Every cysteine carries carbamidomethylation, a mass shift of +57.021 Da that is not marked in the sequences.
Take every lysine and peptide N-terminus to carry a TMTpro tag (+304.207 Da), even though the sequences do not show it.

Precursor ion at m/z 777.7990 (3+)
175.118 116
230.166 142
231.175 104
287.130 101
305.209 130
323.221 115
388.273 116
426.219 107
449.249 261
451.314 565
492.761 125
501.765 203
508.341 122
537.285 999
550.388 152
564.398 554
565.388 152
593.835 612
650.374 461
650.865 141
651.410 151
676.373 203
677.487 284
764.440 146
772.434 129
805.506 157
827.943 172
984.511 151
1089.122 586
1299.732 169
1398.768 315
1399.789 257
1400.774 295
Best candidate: THMLTNAILVQQIIK
Conf.: 0.99
Other contenders: none in contention
PTMs: only the fixed ones | Chemical formula: C93[13C]14H185N23[15N]4O27S | Precursor mass error: -10.9 ppm | Intensity explained: 51% | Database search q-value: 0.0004 | Precursor neutral mass: 2330.375 Da | Residues whose order the peaks leave open: T1-N6, V10-Q12
Peak identities: int(TNA) = 287.130, y1 = 451.314, b6-H2O^2 = 492.761, b6^2 = 501.765, b7^2 = 537.285, y2 = 564.398, b8^2 = 593.835, b9^2 = 650.374, y3 = 677.487, b6-H2O = 984.511, b9 = 1299.732

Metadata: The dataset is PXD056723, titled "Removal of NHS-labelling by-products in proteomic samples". Species listed for the study: Homo sapiens and Bos taurus. Tryptic digests labelled with TMTpro, quenched/treated with Tris, hydroxylamine or methylamine (or methanol, ammonium hydroxide for protein mix, 3 h); channels pooled and phosphopeptides enriched with magnetic Zr IMAC beads; LC-MS/MS on Orbitrap Ascend. Recorded for this sample: strain: Expi293; material: cell line tryptic peptides; treatment: Tris quench. Protease used: trypsin. Recorded with HCD fragmentation (instrument: Orbitrap Ascend).